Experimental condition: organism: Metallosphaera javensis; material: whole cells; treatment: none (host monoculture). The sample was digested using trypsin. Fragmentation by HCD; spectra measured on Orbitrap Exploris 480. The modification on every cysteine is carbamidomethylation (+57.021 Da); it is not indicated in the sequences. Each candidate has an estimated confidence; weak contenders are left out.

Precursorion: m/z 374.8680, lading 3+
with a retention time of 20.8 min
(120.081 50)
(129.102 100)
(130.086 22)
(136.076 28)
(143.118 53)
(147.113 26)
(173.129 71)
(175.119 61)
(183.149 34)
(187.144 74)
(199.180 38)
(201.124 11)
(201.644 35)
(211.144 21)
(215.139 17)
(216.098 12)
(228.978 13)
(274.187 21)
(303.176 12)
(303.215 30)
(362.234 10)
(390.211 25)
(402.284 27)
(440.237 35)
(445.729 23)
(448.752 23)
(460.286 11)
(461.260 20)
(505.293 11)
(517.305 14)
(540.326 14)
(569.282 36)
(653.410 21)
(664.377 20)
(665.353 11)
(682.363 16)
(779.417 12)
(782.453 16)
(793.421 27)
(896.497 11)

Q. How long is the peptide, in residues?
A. Residue count: 9.

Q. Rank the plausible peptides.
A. TIEPIEHQR
How sure: 0.99

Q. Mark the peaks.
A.
y1+	175.119
a2+	187.144
b2+	215.139
y2+	303.176
y6++	390.211
y3+	440.237
y7-H2O++	445.729
y4+	569.282
b6-H2O+	665.353
y5+	682.363
y6+	779.417

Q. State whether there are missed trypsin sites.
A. Zero missed sites.

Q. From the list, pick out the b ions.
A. b2.

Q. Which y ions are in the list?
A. y1, y2, y3, y4, y5 and y6.